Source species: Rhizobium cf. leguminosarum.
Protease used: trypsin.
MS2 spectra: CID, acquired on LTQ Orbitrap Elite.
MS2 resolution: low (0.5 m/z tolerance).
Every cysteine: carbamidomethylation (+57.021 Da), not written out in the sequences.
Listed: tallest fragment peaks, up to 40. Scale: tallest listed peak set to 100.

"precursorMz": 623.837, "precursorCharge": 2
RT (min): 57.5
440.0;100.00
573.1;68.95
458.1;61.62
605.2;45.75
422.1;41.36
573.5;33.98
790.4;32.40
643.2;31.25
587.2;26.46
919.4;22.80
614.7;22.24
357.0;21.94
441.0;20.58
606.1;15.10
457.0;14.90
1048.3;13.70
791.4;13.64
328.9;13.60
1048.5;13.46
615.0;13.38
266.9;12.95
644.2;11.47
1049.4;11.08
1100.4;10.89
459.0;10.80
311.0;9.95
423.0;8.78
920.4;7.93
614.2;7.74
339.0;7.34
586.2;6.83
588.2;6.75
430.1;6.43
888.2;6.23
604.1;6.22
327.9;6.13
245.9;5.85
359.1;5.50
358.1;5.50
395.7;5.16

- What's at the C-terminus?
  Lysine (K)

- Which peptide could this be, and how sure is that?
  TPEEFGNIIVK
Confidence: 99%
Close rivals: nothing close

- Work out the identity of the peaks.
  * 245.9 = y2
* 359.1 = y3
* 643.2 = y6
* 790.4 = y7
* 395.7 = y7++
* 919.4 = y8
* 1048.3 = y9
* 573.1 = y10++
* 327.9 = b3
* 457.0 = b4
* 604.1 = b5
* 888.2 = b8
* 1100.4 = b10
* 311.0 = b3-NH3
* 614.7 = prec-H2O++
* 644.2 = y6 isotope
* 791.4 = y7 isotope
* 920.4 = y8 isotope

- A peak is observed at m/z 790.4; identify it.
  What appears at m/z 790.4 is y7, namely the last 7 residues (FGNIIVK), charge 1+.

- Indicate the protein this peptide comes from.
  Efflux pump membrane transporter (A4A59_02765, A0A154IGF1, Rhizobium leguminosarum), residues 245 to 255; it is shared, with other genes numbering 18.

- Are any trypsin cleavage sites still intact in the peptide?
  No site was missed.

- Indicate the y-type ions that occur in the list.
  y2, y3, y6, y7, y8, y9 and y10.